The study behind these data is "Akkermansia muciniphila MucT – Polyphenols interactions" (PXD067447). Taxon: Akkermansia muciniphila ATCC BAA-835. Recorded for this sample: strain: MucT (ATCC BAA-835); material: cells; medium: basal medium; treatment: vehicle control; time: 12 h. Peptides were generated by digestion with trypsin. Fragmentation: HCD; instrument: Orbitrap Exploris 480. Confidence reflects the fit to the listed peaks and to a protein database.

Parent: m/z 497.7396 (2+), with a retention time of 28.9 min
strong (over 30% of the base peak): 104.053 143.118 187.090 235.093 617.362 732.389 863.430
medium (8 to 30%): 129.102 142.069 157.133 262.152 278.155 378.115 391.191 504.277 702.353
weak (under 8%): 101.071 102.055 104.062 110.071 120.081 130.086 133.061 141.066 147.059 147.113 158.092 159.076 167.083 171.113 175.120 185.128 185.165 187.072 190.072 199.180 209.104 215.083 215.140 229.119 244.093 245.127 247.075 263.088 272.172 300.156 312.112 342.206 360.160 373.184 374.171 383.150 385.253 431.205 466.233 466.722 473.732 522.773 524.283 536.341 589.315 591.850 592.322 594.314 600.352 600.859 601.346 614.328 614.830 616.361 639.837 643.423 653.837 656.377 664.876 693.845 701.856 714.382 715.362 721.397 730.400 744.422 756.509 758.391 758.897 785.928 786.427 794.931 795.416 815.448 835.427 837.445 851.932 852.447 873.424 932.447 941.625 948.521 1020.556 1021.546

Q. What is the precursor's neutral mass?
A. By the relation M = (m/z − 1.00728) × 2, M is 993.465 Da.

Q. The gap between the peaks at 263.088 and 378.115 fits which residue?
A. Peak-to-peak difference 115.027; matches aspartate (D), residue mass 115.027.

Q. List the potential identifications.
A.
  MMDLLESR (99%)

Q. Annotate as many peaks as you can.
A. 175.120: y1; 262.152: y2; 391.191: y3; 504.277: y4; 617.362: y5; 732.389: y6; 863.430: y7; 263.088: b2; 378.115: b3; 158.092: y1-NH3; 245.127: y2-NH3; 373.184: y3-H2O; 374.171: y3-NH3; 714.382: y6-H2O; 715.362: y6-NH3; 235.093: a2; 229.119: internal DL; 247.075: internal MD; 360.160: internal MDL; 102.055: immonium E; 104.053: immonium M